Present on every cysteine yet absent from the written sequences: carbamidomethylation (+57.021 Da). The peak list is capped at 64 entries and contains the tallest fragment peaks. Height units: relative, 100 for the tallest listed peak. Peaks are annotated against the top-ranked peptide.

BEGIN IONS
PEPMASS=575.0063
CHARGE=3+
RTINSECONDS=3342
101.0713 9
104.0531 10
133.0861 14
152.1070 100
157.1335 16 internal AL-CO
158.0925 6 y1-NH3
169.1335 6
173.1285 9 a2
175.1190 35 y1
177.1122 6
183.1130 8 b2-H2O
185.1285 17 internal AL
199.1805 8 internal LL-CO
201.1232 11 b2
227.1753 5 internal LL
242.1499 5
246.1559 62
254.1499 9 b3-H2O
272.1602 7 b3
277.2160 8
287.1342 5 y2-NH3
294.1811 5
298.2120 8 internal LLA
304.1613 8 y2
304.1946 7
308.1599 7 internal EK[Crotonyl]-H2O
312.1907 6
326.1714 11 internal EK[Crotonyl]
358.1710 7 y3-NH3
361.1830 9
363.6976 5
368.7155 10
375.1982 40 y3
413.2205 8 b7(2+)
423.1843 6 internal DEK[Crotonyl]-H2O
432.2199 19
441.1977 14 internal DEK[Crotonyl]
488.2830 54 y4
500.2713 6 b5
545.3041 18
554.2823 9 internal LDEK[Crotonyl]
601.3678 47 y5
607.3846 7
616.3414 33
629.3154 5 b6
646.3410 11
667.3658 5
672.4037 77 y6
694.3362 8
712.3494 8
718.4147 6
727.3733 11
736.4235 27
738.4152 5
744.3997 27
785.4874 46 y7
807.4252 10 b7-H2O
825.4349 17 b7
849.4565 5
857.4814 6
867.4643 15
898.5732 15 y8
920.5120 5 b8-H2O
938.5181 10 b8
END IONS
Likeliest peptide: ISALDEK[Crotonyl]LLALLAER
Confidence: 0.99
Competing matches: nothing close
Mods: crotonylation on K7 | Mass error: +2.5 ppm | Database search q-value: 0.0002 | Residues the ladder does not order: I1-S2, L4-D5

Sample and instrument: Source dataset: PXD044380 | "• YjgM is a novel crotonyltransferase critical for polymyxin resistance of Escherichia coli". Sample organism: Escherichia coli. The study asks whether lysine crotonylation occurs in Escherichia coli and how the crotonyltransferase YjgM affects polymyxin resistance through crotonylation of PmrA. Crotonylated peptides were enriched from whole-cell protein digests and analysed by LC-MS/MS. Only one wild-type run is deposited here. Proteins were proteolysed with trypsin. For these measurements the instrument was Q Exactive and fragmentation was done by HCD.